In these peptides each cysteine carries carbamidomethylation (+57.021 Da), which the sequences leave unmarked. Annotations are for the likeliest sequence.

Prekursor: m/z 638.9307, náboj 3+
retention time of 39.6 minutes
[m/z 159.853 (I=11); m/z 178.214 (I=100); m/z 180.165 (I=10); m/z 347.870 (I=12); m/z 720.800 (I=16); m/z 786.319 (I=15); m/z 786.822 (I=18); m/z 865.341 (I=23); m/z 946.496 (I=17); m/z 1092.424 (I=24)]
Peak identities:
1092.424	y9
720.800	y12++
786.319	y13++
865.341	y15++
786.822	y13++ M+1
Proposed peptides:
1. GGAGTMGYKDNDGEEEER (0.60)
Precursor neutral mass: 1913.770 Da

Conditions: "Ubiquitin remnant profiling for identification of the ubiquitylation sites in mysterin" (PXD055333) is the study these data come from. The origin of the sample is Homo sapiens. Sample conditions: strain: HEK293T; material: cells; genotype: mysterin ATPase mutant (K2426A/K2775A) overexpression; extract: K-ε-GG ubiquitin remnant peptide enrichment. Cleaved with trypsin. Instrument used: Orbitrap Fusion Lumos. Fragmentation used: HCD.